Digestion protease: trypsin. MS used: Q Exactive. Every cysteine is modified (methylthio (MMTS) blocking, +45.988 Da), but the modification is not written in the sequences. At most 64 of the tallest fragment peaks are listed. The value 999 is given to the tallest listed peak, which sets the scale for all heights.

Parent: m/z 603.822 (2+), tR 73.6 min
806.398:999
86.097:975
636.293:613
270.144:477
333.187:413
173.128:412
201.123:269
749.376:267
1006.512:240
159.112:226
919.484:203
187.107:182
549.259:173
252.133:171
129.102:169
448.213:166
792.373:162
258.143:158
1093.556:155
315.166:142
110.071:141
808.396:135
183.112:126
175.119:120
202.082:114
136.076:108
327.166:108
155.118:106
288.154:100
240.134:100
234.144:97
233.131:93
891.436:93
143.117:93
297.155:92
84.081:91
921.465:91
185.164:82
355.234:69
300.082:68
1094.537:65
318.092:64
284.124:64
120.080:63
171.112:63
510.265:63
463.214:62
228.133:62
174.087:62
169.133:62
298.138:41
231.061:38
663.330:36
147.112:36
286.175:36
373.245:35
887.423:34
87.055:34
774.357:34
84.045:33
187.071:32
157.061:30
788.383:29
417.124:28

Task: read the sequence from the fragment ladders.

A precursor at m/z 603.822 with charge 2+ means a neutral mass of 1205.629 Da.

Here is the y series, read from the C-terminus and starting from water plus a proton (19.018):
y1 175.119: +156.101 = R
y3 333.187: +158.068 = a gap that could be A + S, or G + T
y4 448.213: +115.026 = a mass that would fit D
y5 549.259: +101.046 = T
y6 636.293: +87.034 = S
y7 749.376: +113.083 = L/I
y8 806.398: +57.022 = G
y9 919.484: +113.086 = L/I
y10 1006.512: +87.028 = S
Last y -> MH+ (whole peptide): 200.12 = a gap that could be L/I + S, or T + V

Reading the b ions from the N-terminus, with a proton (1.007) as the start:
b2 201.123: +200.116 = a gap that could be L/I + S, or T + V
b3 288.154: +87.031 = S

What the steps support is [gap 200.116]SLGLST[gap 115.026][gap 158.068]R; they leave the rest open. Any L could be I.

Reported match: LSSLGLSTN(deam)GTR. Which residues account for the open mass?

LS accounts for the 200.116 gap (calc. 200.116).
N(deam) accounts for the 115.026 gap (calc. 115.027).
GT accounts for the 158.068 gap (calc. 158.069).
Its calculated mass is 1205.625 Da, and the precursor gives 1205.629.

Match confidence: 99%
Labelled peaks: 86.097 (imm. L/I) | 143.117 (int LG-CO) | 171.112 (int LG) | 173.128 (a2) | 175.119 (y1) | 183.112 (b2-H2O) | 201.123 (b2) | 240.134 (int SLG-H2O) | 258.143 (int SLG) | 270.144 (b3-H2O) | 288.154 (b3) | 333.187 (y3) | 448.213 (y4) | 549.259 (y5) | 636.293 (y6) | 749.376 (y7) | 788.383 (y8-H2O) | 806.398 (y8) | 919.484 (y9) | 1006.512 (y10)